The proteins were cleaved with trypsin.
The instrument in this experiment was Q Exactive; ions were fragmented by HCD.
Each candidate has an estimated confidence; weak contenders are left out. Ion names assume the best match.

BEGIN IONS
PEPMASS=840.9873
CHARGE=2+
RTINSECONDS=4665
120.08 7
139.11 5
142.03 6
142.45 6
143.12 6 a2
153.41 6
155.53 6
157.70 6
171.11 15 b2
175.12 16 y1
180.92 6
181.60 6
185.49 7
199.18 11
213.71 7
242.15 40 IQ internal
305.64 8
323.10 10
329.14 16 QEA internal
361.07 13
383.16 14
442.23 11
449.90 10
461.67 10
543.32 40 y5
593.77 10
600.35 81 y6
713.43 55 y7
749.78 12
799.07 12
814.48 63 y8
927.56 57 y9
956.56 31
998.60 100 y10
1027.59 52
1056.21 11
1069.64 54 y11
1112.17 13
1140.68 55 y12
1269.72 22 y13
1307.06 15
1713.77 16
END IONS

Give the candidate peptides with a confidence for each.
AVIQEAAALTIGPSALR (prob. 0.99)

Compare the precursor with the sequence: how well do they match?
A theoretical m/z of 840.9858 puts the error at +1.8 ppm.

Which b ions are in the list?
b2.

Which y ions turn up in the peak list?
y1, y5, y6, y7, y8, y9, y10, y11, y12 and y13.

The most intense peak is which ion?
The signal at m/z 998.60 corresponds to y10, namely the last 10 residues (ALTIGPSALR), charge 1+.